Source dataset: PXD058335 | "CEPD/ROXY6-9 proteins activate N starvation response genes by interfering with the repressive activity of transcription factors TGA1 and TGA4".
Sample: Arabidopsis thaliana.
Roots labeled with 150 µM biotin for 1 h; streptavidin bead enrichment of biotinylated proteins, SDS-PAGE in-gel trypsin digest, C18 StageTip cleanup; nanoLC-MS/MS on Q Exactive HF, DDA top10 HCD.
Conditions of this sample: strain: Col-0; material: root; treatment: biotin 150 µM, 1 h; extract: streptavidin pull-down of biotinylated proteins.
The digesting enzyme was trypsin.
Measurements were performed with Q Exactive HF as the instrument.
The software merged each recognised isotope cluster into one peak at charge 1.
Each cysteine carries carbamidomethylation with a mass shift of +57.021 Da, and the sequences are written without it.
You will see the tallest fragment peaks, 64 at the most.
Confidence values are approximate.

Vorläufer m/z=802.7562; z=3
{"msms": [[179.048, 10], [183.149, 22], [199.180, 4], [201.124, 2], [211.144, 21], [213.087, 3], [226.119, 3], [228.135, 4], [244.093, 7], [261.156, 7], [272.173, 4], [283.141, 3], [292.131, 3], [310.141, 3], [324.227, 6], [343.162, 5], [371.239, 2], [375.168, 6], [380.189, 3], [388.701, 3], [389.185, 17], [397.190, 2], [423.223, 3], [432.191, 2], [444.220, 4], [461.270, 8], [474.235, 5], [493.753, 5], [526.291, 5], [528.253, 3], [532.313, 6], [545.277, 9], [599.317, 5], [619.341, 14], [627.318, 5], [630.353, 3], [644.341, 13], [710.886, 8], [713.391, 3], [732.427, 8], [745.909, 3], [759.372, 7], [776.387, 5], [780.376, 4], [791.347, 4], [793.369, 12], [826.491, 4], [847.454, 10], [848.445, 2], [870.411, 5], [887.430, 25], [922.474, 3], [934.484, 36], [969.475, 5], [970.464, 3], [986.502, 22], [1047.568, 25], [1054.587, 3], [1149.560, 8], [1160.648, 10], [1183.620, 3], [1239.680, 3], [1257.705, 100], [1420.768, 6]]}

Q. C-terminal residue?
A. K, that is, lysine.

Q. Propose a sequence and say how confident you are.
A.
1) LNM[+15.9949]VAVDQVYPLLSDLSASLNK | high

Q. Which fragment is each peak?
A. 261.156 y2 | 461.270 y4 | 532.313 y5 | 619.341 y6 | 732.427 y7 | 847.454 y8 | 934.484 y9 | 1047.568 y10 | 1160.648 y11 | 1257.705 y12 | 1420.768 y13 | 710.886 y13^2 | 228.135 b2 | 375.168 b3 | 474.235 b4 | 545.277 b5 | 644.341 b6 | 759.372 b7 | 887.430 b8 | 986.502 b9 | 1149.560 b10 | 1239.680 y12-H2O | 528.253 b5-NH3 | 627.318 b6-NH3 | 870.411 b8-NH3 | 969.475 b9-NH3 | 183.149 int(PL-CO) | 201.124 int(LS) | 211.144 int(PL) | 244.093 int(DQ) | 324.227 int(PLL) | 343.162 int(VDQ) | 432.191 int(NM[+15.9949]VA) | 526.291 int(PLLSD)

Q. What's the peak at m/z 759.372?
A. m/z 759.372 is assigned as b7, that is, the first 7 residues (LNMVAVD), charge 1+.

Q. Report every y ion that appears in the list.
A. y2, y4, y5, y6, y7, y8, y9, y10, y11, y12 and y13.

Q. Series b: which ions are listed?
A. b2, b3, b4, b5, b6, b7, b8, b9 and b10.

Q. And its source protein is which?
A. Vacuolar protein sorting-associated protein 28 homolog 1 (VPS28-1, O65421), residues 130 to 151; number of other genes with the same peptide: 4.